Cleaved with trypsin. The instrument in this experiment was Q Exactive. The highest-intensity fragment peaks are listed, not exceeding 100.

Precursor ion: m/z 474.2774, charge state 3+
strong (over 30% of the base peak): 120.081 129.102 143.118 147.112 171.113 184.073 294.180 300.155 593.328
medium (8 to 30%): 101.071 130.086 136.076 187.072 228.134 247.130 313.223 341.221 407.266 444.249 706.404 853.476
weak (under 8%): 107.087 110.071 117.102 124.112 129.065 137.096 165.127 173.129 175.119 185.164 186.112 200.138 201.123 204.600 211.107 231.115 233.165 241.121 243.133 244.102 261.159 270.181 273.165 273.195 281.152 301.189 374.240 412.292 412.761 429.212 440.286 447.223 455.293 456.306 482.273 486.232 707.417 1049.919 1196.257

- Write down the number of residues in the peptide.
  13 amino acid residues.

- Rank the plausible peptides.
  GLGLVQFIGELFK
Confidence in the match: secure

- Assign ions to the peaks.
  120.081: immonium F, 143.118: a2, 593.328: y5, 171.113: b2, 129.102: y1-H2O, 147.112: y1, 300.155: int IGE, 294.180: y2, 228.134: b3, 853.476: y7, 706.404: y6, 130.086: y1-NH3, 101.071: immonium Q, 187.072: int GE, 313.223: a4, 341.221: b4, 407.266: y3, 233.165: int FI-CO, 440.286: b5, 261.159: int FI, 412.292: a5, 270.181: int GLV, 447.223: int FIGE, 482.273: y8-H2O²⁺, 243.133: int EL, 200.138: a3

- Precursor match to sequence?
  Using the theoretical m/z of 474.2781, one obtains an error of -1.6 ppm.

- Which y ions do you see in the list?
  y1, y2, y3, y5, y6 and y7.